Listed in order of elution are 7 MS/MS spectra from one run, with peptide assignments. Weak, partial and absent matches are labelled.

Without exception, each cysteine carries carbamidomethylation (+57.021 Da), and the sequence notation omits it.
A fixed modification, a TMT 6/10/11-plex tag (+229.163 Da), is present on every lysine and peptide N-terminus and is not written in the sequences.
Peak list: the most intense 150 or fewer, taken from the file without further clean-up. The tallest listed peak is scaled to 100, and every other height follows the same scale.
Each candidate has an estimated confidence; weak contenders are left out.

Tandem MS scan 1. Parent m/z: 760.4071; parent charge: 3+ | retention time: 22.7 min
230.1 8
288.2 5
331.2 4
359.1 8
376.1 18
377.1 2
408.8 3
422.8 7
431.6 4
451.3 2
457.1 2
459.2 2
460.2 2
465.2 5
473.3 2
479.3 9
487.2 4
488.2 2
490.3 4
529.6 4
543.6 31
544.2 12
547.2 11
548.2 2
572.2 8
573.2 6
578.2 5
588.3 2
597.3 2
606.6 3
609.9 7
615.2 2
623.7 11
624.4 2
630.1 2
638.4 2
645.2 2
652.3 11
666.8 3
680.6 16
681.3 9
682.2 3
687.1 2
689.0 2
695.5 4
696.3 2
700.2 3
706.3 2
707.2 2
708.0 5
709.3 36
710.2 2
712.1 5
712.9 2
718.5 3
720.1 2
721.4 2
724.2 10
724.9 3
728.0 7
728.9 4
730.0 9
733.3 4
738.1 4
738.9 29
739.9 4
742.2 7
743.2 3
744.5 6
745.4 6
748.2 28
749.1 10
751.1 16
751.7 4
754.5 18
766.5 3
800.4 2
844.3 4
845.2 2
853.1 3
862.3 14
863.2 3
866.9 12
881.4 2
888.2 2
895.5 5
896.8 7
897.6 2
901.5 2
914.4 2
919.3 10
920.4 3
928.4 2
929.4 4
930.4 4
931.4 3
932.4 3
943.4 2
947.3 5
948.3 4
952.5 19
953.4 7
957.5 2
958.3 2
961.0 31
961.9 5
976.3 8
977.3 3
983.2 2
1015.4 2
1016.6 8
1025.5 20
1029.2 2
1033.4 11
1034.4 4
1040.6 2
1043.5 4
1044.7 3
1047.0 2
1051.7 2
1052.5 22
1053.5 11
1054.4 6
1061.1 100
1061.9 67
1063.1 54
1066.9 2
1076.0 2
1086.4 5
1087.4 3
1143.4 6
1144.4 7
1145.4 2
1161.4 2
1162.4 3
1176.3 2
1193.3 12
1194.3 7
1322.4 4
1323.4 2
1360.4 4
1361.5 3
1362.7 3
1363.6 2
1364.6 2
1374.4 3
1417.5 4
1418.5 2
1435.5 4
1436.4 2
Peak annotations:
y1 +K	376.1
y2 +N	490.3
y3 +G	547.2
y5 +PW(diox)	862.3
y6 +G	919.3
y7 +G	976.3
y8 +G	1033.4
y9 +C	1193.3
y11 +LE	1435.5
y12 2+ +K	896.8
y14 2+ +GA	961.0
b1 +E	359.1
b3 +GA	487.2
b5 +KL	957.5
b5 2+	479.3
b6 2+ +E	543.6
b7 2+ +C	623.7
b8 2+ +G	652.3
b9 2+ +G	680.6
b10 2+ +G	709.3
b12 2+ +PW(diox)	866.9
b13 2+ +G	895.5
b14 2+ +N	952.5
y4-NH3	748.2
a1	331.2
precursor-H2O 3+	754.5
y1 isotope	377.1
y3 isotope	548.2
y4-NH3 isotope	749.1
y5 isotope	863.2
y6 isotope	920.4
y7 isotope	977.3
y8 isotope	1034.4
y9 isotope	1194.3
y11 isotope	1436.4
Peptide matches:
1) EGAKLECGGGPW(diox)GNK: high
Share of listed intensity explained: 35%; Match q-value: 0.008; Neutral mass: 2278.199 Da

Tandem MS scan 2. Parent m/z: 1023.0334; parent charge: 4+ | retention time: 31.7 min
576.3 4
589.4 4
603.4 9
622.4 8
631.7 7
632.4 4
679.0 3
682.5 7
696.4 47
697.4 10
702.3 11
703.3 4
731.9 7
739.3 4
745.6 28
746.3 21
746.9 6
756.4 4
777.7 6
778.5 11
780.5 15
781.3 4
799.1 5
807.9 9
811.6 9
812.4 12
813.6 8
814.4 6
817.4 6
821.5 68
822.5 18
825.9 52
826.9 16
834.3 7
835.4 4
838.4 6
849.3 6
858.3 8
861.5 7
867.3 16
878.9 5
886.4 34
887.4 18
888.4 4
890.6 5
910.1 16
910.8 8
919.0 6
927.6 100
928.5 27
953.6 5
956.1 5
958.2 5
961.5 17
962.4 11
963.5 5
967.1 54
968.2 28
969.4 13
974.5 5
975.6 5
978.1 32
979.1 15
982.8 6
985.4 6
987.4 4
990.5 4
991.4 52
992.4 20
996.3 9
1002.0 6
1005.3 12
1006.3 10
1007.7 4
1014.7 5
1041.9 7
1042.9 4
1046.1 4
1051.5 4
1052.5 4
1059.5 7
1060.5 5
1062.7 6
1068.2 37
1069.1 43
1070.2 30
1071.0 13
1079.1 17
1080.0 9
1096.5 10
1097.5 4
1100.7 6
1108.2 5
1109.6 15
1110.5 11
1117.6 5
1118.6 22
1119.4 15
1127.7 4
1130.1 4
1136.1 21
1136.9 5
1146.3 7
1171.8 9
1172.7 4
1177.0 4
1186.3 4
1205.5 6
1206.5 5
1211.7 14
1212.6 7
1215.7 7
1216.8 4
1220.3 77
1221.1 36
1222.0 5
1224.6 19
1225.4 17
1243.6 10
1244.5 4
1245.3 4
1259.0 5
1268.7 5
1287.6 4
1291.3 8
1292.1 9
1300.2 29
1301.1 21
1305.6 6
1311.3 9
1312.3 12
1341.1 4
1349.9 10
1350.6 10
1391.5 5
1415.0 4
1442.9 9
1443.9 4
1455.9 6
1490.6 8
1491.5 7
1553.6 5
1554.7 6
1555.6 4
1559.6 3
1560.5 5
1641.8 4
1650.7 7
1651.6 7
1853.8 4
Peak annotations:
y5	702.3
y7 +PS	886.4
y8 +K	1243.6
y11 +PTI	1554.7
y12 2+ +S	821.5
y14 +PD	1853.8
y14 2+	927.6
y15 2+ +T	978.1
y16 2+ +W(ox)	1079.1
y17 2+ +N	1136.1
y19 2+ +PA	1220.3
y20 2+ +C	1300.2
y21 2+ +V	1349.9
y23 2+ +GE	1442.9
b4	739.3
b5 +V	838.4
b8 +ETH	1205.5
b8 2+	603.4
b10 +GE	1391.5
b10 2+	696.4
b11 +V	1490.6
b11 2+	745.6
b12 2+ +C	825.9
b14 2+ +PA	910.1
b17 2+ +NW(ox)T	1118.6
b19 2+ +PD	1224.6
b6 or b15 2+	967.1
b7 or b16 2+	1068.2
y18 2+ or y28 3+	1171.8
y5 isotope	703.3
y7 isotope	887.4
b8 isotope	1206.5
y8 isotope	1244.5
b11 isotope	1491.5
y11 isotope	1555.6
Peptide matches:
1) AFQYVETHGEVCPANW(ox)TPDSPTIKPSPAASK: moderate
Neutral mass: 4088.104 Da

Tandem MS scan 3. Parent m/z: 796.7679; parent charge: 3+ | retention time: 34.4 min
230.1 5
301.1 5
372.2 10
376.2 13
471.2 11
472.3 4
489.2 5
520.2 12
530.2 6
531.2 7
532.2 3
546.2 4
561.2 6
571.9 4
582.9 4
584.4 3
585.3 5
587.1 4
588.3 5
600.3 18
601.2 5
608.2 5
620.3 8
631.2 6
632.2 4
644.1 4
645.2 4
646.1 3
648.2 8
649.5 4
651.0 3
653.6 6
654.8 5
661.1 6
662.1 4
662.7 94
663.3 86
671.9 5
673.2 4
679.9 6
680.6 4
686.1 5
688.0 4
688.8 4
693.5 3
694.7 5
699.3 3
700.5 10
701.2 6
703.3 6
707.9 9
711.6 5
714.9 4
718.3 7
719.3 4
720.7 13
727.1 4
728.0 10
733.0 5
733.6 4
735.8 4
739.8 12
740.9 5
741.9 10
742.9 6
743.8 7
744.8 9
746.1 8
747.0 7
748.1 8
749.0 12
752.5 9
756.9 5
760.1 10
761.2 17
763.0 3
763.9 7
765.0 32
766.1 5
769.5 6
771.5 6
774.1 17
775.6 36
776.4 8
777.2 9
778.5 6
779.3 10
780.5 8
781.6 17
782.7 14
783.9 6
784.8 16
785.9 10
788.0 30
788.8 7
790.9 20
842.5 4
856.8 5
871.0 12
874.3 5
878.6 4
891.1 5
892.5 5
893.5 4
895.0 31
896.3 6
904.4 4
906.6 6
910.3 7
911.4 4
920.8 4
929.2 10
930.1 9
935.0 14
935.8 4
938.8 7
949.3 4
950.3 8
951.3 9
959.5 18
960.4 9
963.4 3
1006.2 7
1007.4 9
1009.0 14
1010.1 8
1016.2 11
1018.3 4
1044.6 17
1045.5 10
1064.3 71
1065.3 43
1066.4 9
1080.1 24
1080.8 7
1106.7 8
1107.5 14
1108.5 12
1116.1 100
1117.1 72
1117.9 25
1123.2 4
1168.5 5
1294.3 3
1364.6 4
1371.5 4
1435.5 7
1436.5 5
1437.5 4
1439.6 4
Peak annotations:
y1 +K	376.2
y3 +GS	520.2
y4 +Q	648.2
y8 2+	662.7
y9 2+ +D	720.7
y11 2+ +W(ox)F	895.0
y12 2+ +E	959.5
y13 2+ +V	1009.0
y14 2+ +A	1044.6
b1 +A	301.1
b2 +A	372.2
b3 +V	471.2
b4 +E	600.3
b6 +W(ox)F	949.3
b7 +D	1064.3
b9 2+ +GK	739.8
b11 2+ +DF	871.0
b12 2+ +Q	935.0
b14 2+ +GS	1007.4
precursor-H2O 3+	790.9
b3 isotope	472.3
b4 isotope	601.2
b7 isotope	1065.3
Peptide matches:
1) AAVEW(ox)FDGKDFQGSK: moderate
Neutral mass: 2387.282 Da

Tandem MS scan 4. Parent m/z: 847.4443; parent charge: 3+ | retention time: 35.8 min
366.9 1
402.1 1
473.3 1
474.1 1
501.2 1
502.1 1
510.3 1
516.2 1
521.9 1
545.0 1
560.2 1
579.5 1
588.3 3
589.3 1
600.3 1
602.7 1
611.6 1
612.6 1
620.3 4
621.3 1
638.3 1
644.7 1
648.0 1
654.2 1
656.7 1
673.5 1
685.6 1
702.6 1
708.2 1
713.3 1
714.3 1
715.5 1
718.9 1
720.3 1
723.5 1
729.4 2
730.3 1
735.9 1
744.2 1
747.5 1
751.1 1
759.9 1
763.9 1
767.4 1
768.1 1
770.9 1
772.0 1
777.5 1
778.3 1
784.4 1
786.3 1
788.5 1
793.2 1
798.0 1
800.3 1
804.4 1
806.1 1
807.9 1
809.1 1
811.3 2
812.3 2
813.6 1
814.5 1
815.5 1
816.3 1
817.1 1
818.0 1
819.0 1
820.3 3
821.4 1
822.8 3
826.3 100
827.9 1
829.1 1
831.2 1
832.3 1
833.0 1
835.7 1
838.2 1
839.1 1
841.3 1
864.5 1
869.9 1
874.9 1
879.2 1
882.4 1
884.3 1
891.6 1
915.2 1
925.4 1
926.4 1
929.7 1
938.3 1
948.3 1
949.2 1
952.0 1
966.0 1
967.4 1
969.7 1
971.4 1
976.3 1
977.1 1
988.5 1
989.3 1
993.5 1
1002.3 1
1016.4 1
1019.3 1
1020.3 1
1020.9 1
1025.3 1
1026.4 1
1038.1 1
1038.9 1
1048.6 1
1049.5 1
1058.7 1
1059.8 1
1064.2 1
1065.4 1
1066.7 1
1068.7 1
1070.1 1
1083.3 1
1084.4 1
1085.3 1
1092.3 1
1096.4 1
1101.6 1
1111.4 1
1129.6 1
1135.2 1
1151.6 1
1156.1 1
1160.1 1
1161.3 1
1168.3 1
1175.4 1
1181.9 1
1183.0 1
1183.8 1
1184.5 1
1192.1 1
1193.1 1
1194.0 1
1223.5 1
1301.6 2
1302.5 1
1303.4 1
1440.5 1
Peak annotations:
y11 2+	620.3
b6	812.3
b10	1301.6
b10 isotope	1302.5
Peptide matches:
1) GDVVIVLTGW(diox)RPGSGFTNTM(ox)R: very low
2) GDVVIVLTGW(diox)RP(ox)GSGFTNTMR: very low
These differ only in where the modification sits.
Neutral mass: 2539.311 Da

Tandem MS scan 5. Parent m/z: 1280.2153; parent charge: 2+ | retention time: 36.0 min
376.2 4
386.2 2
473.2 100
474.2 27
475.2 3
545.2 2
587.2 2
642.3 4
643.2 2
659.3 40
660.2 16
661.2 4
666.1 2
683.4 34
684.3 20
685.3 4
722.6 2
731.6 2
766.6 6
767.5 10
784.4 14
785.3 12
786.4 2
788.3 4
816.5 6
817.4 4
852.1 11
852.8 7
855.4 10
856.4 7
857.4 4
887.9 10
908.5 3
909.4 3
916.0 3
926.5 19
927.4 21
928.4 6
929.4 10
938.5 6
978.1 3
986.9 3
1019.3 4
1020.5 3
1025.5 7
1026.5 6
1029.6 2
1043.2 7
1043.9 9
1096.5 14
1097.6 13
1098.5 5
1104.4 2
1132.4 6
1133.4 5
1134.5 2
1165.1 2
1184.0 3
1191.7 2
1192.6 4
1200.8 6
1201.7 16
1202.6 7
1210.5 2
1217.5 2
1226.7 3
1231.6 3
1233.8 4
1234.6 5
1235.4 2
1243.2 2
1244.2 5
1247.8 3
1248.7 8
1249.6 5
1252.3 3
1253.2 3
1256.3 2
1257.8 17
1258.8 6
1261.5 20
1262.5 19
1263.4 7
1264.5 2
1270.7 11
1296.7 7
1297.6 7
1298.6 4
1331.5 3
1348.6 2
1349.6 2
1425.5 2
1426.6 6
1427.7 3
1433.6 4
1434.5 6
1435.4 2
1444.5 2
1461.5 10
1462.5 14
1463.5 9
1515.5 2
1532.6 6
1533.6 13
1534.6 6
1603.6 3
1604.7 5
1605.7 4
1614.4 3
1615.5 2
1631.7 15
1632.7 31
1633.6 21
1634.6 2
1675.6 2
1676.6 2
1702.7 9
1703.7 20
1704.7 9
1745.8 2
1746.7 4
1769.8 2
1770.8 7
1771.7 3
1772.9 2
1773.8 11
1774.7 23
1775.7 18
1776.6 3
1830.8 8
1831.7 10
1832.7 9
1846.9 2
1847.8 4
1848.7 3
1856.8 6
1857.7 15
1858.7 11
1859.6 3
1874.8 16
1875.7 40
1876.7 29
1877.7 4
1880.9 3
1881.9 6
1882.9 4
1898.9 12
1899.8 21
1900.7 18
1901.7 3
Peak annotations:
y1 +K	376.2
y2 +P	473.2
y4 +PI	683.4
y5 +T	784.4
y6 +A	855.4
y7 +A	926.5
y8 +V	1025.5
y9 +A	1096.5
y11 +SI	1296.7
y16	1898.9
b1 +R	386.2
b4 +GTD	659.3
b5 +E	788.3
b7 +CA	1019.3
b8 +I	1132.4
b9 +E	1261.5
b10 +S	1348.6
b11 +I	1461.5
b13 +AV	1631.7
b14 +A	1702.7
b14 2+	852.1
b15 +A	1773.8
b16 +T	1874.8
y7-H2O	908.5
y7-NH3	909.4
y10-H2O	1191.7
y10-NH3	1192.6
y16-H2O	1880.9
b4-NH3	642.3
b10-NH3	1331.5
b16-H2O	1856.8
a11	1433.6
a15	1745.8
y2 isotope	474.2
b4-NH3 isotope	643.2
b4 isotope	660.2
y4 isotope	684.3
b7 isotope	1020.5
b8 isotope	1133.4
b9 isotope	1262.5
Peptide matches:
1) RGTDECAIESIAVAATPIPK as its M+2 isotope: very high
Share of listed intensity explained: 40%; Neutral mass: 2558.416 Da (M+2 peak)

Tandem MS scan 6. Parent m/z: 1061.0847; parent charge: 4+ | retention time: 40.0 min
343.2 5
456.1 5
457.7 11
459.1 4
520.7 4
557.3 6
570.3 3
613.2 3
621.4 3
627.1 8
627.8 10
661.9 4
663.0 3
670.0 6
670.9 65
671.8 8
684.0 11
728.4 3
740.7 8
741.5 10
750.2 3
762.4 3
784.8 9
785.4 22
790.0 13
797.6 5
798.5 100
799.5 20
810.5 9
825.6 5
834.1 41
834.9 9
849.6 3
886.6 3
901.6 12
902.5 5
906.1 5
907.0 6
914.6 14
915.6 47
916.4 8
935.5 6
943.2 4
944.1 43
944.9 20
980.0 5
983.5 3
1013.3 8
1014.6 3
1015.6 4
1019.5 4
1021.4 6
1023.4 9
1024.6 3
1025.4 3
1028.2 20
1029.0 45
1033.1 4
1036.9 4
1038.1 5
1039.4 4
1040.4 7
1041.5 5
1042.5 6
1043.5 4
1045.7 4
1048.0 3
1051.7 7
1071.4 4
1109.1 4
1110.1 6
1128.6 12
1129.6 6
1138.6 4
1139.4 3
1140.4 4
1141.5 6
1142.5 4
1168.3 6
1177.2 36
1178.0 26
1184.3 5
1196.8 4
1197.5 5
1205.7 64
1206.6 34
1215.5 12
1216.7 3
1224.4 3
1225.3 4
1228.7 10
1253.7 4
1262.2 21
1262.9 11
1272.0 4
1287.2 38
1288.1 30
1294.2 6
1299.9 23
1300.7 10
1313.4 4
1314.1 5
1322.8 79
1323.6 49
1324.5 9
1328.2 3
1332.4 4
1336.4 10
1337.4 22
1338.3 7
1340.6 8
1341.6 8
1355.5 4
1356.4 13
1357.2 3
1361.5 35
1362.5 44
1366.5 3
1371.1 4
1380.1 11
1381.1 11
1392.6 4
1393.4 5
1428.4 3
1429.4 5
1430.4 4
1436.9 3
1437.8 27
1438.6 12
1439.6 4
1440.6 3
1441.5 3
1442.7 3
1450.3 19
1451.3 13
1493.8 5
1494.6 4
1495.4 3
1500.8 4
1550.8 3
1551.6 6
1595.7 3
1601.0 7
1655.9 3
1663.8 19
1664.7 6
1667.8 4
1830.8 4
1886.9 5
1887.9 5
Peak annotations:
y10	1042.5
b1 +L	343.2
b3 +IT	557.3
b4 +K	914.6
b7 +PQN	1253.7
b7 2+	627.8
b8 2+ +L	684.0
b10 2+ +ND	798.5
b11 2+ +A	834.1
b12 2+ +Y	915.6
b13 2+ +G	944.1
b18 2+	1215.5
b20 2+ +LE	1336.4
b22 2+ +ID	1450.3
b33 3+	1337.4
b34 3+ +G	1356.4
b19-H2O 2+ or y33 3+	1262.9
y10 isotope	1043.5
Peptide matches:
1) LITKPQNLNDAYGPPSNFLEIDVSNP(ox)QTVGVGRGR: very low
Neutral mass: 4240.310 Da

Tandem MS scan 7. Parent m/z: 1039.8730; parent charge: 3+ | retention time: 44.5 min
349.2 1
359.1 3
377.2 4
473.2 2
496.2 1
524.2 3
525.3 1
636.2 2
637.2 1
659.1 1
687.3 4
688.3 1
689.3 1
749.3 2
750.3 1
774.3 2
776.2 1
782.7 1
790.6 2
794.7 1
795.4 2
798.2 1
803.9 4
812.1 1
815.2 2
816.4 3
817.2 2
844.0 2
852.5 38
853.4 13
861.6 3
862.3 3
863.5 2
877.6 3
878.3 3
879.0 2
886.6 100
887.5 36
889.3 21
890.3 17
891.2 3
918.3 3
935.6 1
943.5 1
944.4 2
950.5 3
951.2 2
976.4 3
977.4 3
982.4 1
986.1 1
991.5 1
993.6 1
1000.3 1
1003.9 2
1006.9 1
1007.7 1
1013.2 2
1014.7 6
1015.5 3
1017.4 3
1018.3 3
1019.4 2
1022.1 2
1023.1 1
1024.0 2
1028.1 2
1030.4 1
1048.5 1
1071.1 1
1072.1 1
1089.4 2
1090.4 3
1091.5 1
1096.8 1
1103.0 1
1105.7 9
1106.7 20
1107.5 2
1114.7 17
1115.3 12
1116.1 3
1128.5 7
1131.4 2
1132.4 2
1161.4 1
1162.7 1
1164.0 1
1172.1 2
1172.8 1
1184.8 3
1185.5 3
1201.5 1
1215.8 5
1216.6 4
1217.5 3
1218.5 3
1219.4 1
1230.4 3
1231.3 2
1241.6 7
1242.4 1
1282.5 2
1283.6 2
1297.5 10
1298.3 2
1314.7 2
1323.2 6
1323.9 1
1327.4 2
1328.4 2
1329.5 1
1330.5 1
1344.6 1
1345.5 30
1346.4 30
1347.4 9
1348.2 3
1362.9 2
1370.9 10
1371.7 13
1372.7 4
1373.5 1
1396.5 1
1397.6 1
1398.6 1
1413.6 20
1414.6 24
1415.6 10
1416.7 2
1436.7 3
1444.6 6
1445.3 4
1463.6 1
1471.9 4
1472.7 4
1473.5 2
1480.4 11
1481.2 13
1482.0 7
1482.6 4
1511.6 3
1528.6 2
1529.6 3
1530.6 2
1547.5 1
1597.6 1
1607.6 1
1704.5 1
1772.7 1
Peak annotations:
y7	862.3
y8 +N(deam)	977.4
y9 +L	1090.4
y12 +PVQ	1414.6
y13 +D	1529.6
y15 2+ +SR	886.6
y16 2+ +D	944.4
y19 2+ +QNV	1115.3
y22 2+ +YSD	1297.5
y23 2+ +F	1371.7
b1 +F	377.2
b2 +F	524.2
b3 +Y	687.3
b5 +SD	889.3
b6 +Q	1017.4
b7 +N	1131.4
b8 +V	1230.4
b9 +D	1345.5
b12 2+ +SRD	852.5
b14 2+ +PV	950.5
b17 2+ +QLN(deam)	1128.5
b19 2+ +LL	1241.6
b20 2+ +Y	1323.2
b22 2+ +VQ	1436.7
b2 isotope	525.3
b3 isotope	688.3
y7 isotope	863.5
y9 isotope	1091.5
b7 isotope	1132.4
b8 isotope	1231.3
b9 isotope	1346.4
y12 isotope	1415.6
y13 isotope	1530.6
Peptide matches:
1) FFYSDQNVDSRDPVQLN(deam)LLYVQAR: low
2) FFYSDQNVDSRDPVQ(deam)LNLLYVQAR: very low
3) FFYSDQN(deam)VDSRDPVQLNLLYVQAR: very low
4) FFYSDQ(deam)NVDSRDPVQLNLLYVQAR: very low
These differ only in where the modification sits.
Neutral mass: 3116.597 Da

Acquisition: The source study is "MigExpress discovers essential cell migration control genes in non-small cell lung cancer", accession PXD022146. Taxon: Homo sapiens. Urea lysis, in-solution tryptic digestion, SepPAK cleanup, TMT10plex labelling, trimodal mixed-mode fractionation into 32 fractions; DDA multi-notch MS3 on Orbitrap Fusion Lumos, 1 h gradient per fraction. Conditions of this sample: material: cultured cells (cell lysate); medium: RPMI with 10% FBS. Proteins were subjected to digestion with trypsin. The measurements used Orbitrap Fusion Lumos as the mass spectrometer and CID for fragmentation. Expect fragment mass errors of up to 0.5 m/z.